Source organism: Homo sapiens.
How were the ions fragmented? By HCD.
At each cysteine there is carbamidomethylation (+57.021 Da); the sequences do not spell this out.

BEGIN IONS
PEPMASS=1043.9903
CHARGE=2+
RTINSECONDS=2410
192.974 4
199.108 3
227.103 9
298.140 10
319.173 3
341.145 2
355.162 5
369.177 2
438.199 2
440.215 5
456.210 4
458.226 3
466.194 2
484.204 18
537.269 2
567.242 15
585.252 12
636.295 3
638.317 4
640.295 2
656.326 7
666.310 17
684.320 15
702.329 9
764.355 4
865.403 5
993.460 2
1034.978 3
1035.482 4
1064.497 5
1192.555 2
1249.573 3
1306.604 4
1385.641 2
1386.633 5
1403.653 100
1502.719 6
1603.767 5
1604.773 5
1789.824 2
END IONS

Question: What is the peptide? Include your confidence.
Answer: PEAGETVPGGQAQTGASTESGR, probability 99%

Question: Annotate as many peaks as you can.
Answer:
| m/z | ion |
|---|---|
| 199.108 | a2 |
| 227.103 | b2 |
| 298.140 | b3 |
| 319.173 | y3 |
| 355.162 | b4 |
| 456.210 | a5 |
| 466.194 | b5-18 |
| 484.204 | b5 |
| 567.242 | b6-18 |
| 585.252 | b6 |
| 636.295 | y6 |
| 656.326 | a7 |
| 666.310 | b7-18 |
| 684.320 | b7 |
| 702.329 | y15(2+) |
| 764.355 | y8 |
| 865.403 | y9 |
| 993.460 | y10 |
| 1034.978 | precursor-18(2+) |
| 1035.482 | precursor-17(2+) |
| 1064.497 | y11 |
| 1192.555 | y12 |
| 1249.573 | y13 |
| 1306.604 | y14 |
| 1385.641 | y15-18 |
| 1386.633 | y15-17 |
| 1403.653 | y15 |
| 1502.719 | y16 |
| 1603.767 | y17 |
| 1604.773 | y17 iso1 |
| 1789.824 | y19 |

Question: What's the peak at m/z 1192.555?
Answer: The m/z 1192.555 peak is y12, meaning the last 12 residues (QAQTGASTESGR), charge 1+.

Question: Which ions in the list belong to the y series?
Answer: y3, y6, y8, y9, y10, y11, y12, y13, y14, y15, y16, y17 and y19.